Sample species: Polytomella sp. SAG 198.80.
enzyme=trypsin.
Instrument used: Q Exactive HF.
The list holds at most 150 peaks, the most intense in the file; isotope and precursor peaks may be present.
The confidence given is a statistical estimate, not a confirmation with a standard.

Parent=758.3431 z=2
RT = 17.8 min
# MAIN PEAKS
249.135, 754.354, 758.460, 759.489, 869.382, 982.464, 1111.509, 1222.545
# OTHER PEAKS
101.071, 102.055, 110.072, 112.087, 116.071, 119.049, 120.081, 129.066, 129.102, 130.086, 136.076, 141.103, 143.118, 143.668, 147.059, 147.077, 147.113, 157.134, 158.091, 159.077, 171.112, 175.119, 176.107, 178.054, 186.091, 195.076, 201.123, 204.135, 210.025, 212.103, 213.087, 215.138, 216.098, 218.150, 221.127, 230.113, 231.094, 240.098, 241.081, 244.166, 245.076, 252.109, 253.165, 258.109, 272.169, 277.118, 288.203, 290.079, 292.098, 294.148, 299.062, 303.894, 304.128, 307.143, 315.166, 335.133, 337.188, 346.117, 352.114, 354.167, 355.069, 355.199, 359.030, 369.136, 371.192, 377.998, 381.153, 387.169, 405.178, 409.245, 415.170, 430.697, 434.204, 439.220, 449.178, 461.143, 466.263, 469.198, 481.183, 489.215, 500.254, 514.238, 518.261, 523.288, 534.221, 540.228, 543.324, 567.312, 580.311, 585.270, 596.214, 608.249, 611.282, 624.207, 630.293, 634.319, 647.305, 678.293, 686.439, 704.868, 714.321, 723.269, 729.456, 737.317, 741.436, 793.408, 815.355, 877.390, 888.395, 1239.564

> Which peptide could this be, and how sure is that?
{"FEQEIDC[Propionamide]GGGYVK": 0.90}

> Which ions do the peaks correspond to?
101.071 → Q immonium
102.055 → E immonium
120.081 → F immonium
129.102 → y1-18
130.086 → y1-17
136.076 → Y immonium
147.113 → y1
230.113 → int(EQ-28)
240.098 → int(EQ-18)
258.109 → int(EQ)
277.118 → b2
290.079 → int(DC[Propionamide])
335.133 → int(GGGY)
346.117 → int(C[Propionamide]GGG)
371.192 → int(QEI)
387.169 → b3-18
405.178 → b3
409.245 → y3
466.263 → y4
523.288 → y5
534.221 → b4
580.311 → y6
611.282 → y11-18(2+)
647.305 → b5
754.354 → y7
869.382 → y8
982.464 → y9
1111.509 → y10
1222.545 → y11-17
1239.564 → y11